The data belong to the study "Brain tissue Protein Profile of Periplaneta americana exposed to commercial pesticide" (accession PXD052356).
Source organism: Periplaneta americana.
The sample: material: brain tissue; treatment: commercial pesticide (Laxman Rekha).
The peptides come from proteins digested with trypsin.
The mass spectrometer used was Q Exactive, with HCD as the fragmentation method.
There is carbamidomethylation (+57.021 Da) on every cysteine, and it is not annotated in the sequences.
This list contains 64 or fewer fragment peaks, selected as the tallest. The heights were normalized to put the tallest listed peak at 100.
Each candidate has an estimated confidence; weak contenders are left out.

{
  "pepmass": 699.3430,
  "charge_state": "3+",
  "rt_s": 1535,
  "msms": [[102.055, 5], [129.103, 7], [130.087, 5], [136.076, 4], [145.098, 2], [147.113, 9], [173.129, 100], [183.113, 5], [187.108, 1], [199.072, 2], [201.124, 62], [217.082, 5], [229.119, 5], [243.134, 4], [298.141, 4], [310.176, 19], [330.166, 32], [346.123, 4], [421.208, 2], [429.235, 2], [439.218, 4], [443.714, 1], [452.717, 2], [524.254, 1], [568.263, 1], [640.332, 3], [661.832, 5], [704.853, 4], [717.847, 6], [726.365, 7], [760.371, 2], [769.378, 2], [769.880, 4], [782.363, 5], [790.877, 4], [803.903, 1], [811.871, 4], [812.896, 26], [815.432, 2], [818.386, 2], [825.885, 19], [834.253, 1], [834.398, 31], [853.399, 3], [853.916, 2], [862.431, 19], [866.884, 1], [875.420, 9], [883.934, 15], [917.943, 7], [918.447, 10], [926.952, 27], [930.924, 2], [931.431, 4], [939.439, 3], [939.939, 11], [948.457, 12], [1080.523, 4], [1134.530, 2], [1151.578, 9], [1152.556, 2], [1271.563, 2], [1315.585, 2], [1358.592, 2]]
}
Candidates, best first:
* SLEVSEEK(carb)ANLREEEYK [very likely, 90%]
Bond coverage: 13 of 16; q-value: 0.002; Precursor neutral mass: 2095.007 Da; Residues the ladder does not order: S1-L2, N10-L11, R12-E13
Explained peaks: 173.129: a2, 201.124: b2, 330.166: b3, 834.398: y13^2+, 310.176: y2, 825.885: y13-17^2+, 883.934: y14^2+, 948.457: y15^2+, 939.939: y15-17^2+, 1151.578: y9, 875.420: y14-17^2+, 147.113: y1, 726.365: y11^2+, 129.103: y1-18, 717.847: y11-17^2+, 102.055: Imm-E, 217.082: internal SE, 183.113: b2-18, 130.087: y1-17, 661.832: y10^2+, 229.119: internal EV, 782.363: y12-17^2+, 790.877: y12^2+, 1080.523: y8, 243.134: internal LE, 136.076: Imm-Y, 439.218: y3, 346.123: internal SEE, 939.439: y15-18^2+, 853.399: y6, 421.208: y3-18, 429.235: b4, 199.072: internal SE-18, 1134.530: y9-17, 568.263: y4, 187.108: internal VS